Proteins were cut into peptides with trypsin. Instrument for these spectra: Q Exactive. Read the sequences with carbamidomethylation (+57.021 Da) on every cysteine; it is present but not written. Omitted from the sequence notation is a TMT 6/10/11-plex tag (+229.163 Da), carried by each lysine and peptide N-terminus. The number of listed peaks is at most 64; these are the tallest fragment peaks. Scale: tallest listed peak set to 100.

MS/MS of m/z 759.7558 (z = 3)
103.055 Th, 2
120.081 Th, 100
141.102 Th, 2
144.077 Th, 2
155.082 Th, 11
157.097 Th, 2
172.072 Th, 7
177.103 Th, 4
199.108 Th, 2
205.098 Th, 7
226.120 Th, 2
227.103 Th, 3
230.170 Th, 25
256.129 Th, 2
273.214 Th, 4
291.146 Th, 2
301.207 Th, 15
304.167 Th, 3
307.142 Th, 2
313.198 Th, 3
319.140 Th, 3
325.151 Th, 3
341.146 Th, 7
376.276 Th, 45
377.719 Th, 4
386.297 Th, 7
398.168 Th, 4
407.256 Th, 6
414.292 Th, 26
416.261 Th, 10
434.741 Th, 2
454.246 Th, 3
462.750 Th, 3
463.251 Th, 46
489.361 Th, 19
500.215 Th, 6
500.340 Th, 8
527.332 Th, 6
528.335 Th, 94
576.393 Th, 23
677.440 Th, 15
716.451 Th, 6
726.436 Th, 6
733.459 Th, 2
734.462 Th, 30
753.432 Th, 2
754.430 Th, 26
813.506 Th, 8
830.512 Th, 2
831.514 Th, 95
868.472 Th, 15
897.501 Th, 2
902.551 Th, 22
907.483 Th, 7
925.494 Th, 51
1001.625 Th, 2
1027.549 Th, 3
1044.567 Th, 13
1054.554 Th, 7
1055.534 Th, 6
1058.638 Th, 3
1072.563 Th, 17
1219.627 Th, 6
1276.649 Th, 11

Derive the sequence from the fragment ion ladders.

Precursor m/z = 759.7558, charge = 3+, neutral mass = 2276.246 Da.

From the C-terminus, the y series, with water plus one proton (19.018) as its origin:
y1 376.276: +357.258 = K(+229.16)
y2 489.361: +113.085 = L/I
y3 576.393: +87.032 = S
y4 677.440: +101.047 = T
y5 734.462: +57.022 = G
y6 831.514: +97.052 = P
y7 902.551: +71.037 = A
y8 1001.625: +99.074 = V
y9 1058.638: +57.013 = G
End of the y ladder to MH+: 1218.61 = a gap, not read here

From the N-terminus, the b series, with one proton (1.007) as its origin:
b1 301.207: +300.200 = A with the terminal +229.16
b2 414.292: +113.085 = L/I
b3 528.335: +114.043 = N
b5 754.430: +226.095 = a gap that could be E + P
b6 868.472: +114.042 = N
b7 925.494: +57.022 = G
b8 1072.563: +147.069 = F
b9 1219.627: +147.064 = F
b10 1276.649: +57.022 = G

From these steps alone: ALN{226.095}NGFFGVAPGTSLK. L stands for leucine or isoleucine, which have the same mass.

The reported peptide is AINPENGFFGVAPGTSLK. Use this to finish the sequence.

226.095 = PE (calculated 226.095)
The peptide's calculated mass is 2276.257 Da.

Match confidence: confident
Matched peaks: 120.081 is imm F, 144.077 is internal NG-CO, 155.082 is internal PG, 157.097 is internal GV, 172.072 is internal NG, 177.103 is internal GF-CO, 199.108 is internal PE-CO, 205.098 is internal GF, 226.120 is internal APG, 227.103 is internal PE, 230.170 is intact tag, 256.129 is internal PGT, 273.214 is a1, 301.207 is b1, 304.167 is internal FGV, 319.140 is internal NGF, 341.146 is internal NPE, 376.276 is y1, 386.297 is a2, 398.168 is internal PENG, 407.256 is y6-H2O++, 414.292 is b2, 416.261 is y6++, 489.361 is y2, 500.340 is a3, 528.335 is b3, 576.393 is y3, 677.440 is y4, 716.451 is y5-H2O, 726.436 is a5, 734.462 is y5, 754.430 is b5, 813.506 is y6-H2O, 831.514 is y6, 868.472 is b6, 897.501 is a7, 902.551 is y7, 907.483 is b7-H2O, 925.494 is b7, 1001.625 is y8, 1044.567 is a8, 1054.554 is b8-H2O, 1055.534 is b8-NH3, 1058.638 is y9, 1072.563 is b8, 1219.627 is b9, 1276.649 is b10